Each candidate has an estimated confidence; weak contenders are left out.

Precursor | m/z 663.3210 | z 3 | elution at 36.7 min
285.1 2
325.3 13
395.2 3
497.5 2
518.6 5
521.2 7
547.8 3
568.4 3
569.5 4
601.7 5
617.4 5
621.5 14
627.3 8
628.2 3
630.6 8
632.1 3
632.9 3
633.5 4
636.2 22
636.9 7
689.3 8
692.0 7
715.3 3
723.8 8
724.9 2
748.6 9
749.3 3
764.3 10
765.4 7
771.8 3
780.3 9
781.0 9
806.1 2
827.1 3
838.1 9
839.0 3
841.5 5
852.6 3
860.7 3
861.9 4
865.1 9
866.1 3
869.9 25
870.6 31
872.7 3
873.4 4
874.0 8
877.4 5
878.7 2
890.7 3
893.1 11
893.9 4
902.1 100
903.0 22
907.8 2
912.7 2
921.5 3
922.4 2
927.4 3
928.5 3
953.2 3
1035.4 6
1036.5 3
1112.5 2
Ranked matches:
  [Carbamidomethyl]-KGADIM[Oxidation]YTGTLDC[Carbamidomethyl]WRK (confidence 70%)
  K[Carbamidomethyl]GADIM[Oxidation]YTGTLDC[Carbamidomethyl]WRK (confidence 20%)
The site of the modification is ambiguous.
Organism: Mus musculus
Peak assignments (first sequence): 325.3 = y4++ | 764.3 = y5+ +D | 877.4 = y6+ +L | 1035.4 = y8+ +GT | 723.8 = y11++ +M[Oxidation]YT | 780.3 = y12++ +I | 838.1 = y13++ +D | 873.4 = y14++ +A | 902.1 = y15++ +G | 689.3 = b6+ | 921.5 = b15++ | 893.1 = y15-H2O++ | 1036.5 = y8+ iso1

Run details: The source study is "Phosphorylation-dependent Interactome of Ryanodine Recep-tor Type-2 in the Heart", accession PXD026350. The analysed material came from Mus musculus. Experimental condition: material: heart ventricle lysate. Proteins were proteolysed with trypsin. Instrument: LTQ Orbitrap Discovery; fragmentation: CID. Fragments were measured at unit resolution, so match them within 0.5 m/z.